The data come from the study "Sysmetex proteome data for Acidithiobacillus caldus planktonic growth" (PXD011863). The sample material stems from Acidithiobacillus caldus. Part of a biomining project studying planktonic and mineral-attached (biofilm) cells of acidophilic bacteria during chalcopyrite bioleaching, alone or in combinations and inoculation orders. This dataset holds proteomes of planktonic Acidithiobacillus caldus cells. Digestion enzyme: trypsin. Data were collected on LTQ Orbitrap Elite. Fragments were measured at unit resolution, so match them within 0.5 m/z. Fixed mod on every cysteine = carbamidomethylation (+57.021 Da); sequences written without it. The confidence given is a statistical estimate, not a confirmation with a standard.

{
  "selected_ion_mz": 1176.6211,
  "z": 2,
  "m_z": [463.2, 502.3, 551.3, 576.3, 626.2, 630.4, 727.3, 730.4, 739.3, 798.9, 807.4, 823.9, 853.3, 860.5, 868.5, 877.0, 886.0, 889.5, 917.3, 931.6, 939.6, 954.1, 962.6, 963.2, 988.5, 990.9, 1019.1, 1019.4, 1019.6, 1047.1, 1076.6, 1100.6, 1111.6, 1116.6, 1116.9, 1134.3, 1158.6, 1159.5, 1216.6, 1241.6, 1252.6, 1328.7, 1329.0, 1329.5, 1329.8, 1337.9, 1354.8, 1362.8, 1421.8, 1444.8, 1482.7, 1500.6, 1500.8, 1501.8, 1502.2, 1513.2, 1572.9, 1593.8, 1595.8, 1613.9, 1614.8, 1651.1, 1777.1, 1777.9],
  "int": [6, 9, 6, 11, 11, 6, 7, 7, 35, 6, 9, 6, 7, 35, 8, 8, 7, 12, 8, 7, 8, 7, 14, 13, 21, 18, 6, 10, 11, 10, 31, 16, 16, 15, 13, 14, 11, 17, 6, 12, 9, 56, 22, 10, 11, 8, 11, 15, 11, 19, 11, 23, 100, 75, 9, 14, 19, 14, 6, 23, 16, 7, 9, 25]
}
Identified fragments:
| m/z | ion |
|---|---|
| 502.3 | y4 |
| 576.3 | b5 |
| 630.4 | y5 |
| 739.3 | b6 |
| 807.4 | y14++ |
| 860.5 | y7 |
| 889.5 | y15++ |
| 962.6 | y16++ |
| 988.5 | y8 |
| 1019.4 | y17++ |
| 1047.1 | b18++ |
| 1076.6 | y18++ |
| 1116.6 | y9 |
| 1328.7 | y11 |
| 1500.8 | y13 |
| 1501.8 | y13 M+1 |
| 1593.8 | b14 |
| 1595.8 | y14-H2O |
| 1613.9 | y14 |
| 1614.8 | y14 M+1 |
| 1777.1 | y15 |
Proposed peptide: AEDIFYIGDLVQKTEQELLK
Est. probability: 99%
Not ruled out: none found
Error: +0.7 ppm; Taxon: Acidithiobacillus caldus; Neutral mass: 2351.228 Da